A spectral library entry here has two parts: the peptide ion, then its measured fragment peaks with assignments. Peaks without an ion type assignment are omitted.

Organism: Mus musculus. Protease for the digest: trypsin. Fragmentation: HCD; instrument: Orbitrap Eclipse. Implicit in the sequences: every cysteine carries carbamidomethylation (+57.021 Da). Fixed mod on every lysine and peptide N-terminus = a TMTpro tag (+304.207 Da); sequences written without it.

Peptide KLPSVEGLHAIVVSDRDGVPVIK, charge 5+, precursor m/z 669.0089
110.071  81 "imm(H)"
305.214  30 "tag ion"
417.295  36 "b2-NH3++"
425.803  32 "b2++"
451.319  95 "y1+"
517.845  20 "b4++"
523.991  58 "b9+++"
547.670  36 "b10+++"
564.403  49 "y2+"
567.380  19 "b5++"
660.411  96 "b7++"
716.953  100 "b8++"
744.938  19 "y11++"
745.438  20 "y11++ isotope"
760.524  21 "y4+"
794.471  44 "y12++"
794.973  65 "y12++ isotope"
851.014  43 "y13++"
861.170  20 "b19+++"
886.532  44 "y14++"
887.034  54 "y14++ isotope"
Conf.: 95%

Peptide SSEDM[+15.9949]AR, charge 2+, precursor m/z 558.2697
112.087  4 "imm(R-NH3)"
158.092  7 "y1-NH3+"
175.118  27 "y1+"
229.130  3 "y2-NH3+"
246.156  7 "y2+"
305.214  3 "tag ion"
329.193  35 "y3-CH4SO+"
392.245  7 "b1+"
393.190  8 "y3+"
444.219  9 "y4-CH4SO+"
479.278  3 "b2+"
526.270  100 "p-CH4SO++"
580.325  3 "a3+"
608.321  5 "b3+"
660.294  3 "y6-CH4SO+"
695.352  7 "a4+"
723.346  26 "b4+"
806.382  6 "b5-CH4SO+"
870.378  2 "b5+"
877.421  4 "b6-CH4SO+"
923.406  3 "b6-H2O+"
Conf.: 99%

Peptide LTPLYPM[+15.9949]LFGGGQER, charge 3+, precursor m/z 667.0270
120.081  8 "imm(F)"
136.076  81 "imm(Y)"
175.119  16 "y1+"
217.101  5 "internal-PM[+15.9949]-CO"
245.096  71 "internal-PM[+15.9949]"
305.215  11 "tag ion"
358.180  17 "internal-PM[+15.9949]L"
390.304  13 "a1+"
418.298  50 "b1+"
489.242  4 "y4+"
491.352  5 "a2+"
501.336  25 "b2-H2O+"
519.346  100 "b2+"
522.268  12 "y10-CH4SO++"
546.263  13 "y5+"
554.266  17 "y10++"
586.258  5 "y6-NH3+"
598.388  5 "b3-H2O+"
603.285  67 "y6+"
616.399  4 "b3+"
701.488  30 "a4+"
729.483  97 "b4+"
733.326  4 "y7-NH3+"
750.353  77 "y7+"
863.436  63 "y8+"
864.551  22 "a5+"
892.546  41 "b5+"
946.473  23 "y9-CH4SO+"
1010.471  9 "y9+"
1043.525  59 "y10-CH4SO+"
1107.524  13 "y10+"
Conf.: 99%

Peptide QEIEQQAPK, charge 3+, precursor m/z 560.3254
172.108  2 "internal-QA-CO"
200.103  2 "internal-QA"
240.098  25 "internal-EQ-H2O"
243.134  2 "internal-EI"
257.125  6 "internal-QQ"
258.109  7 "internal-EQ"
274.690  32 "y2++"
305.215  7 "tag ion"
405.278  2 "a1+"
433.273  18 "b1+"
451.320  31 "y1+"
534.321  6 "a2+"
548.372  100 "y2+"
562.315  73 "b2+"
619.410  13 "y3+"
647.404  10 "a3+"
657.389  2 "b3-H2O+"
675.399  49 "b3+"
730.441  3 "y4-NH3+"
747.468  2 "y4+"
776.447  5 "a4+"
804.441  43 "b4+"
904.505  2 "a5+"
932.500  15 "b5+"
1060.558  4 "b6+"
1131.594  2 "b7+"
Conf.: 99%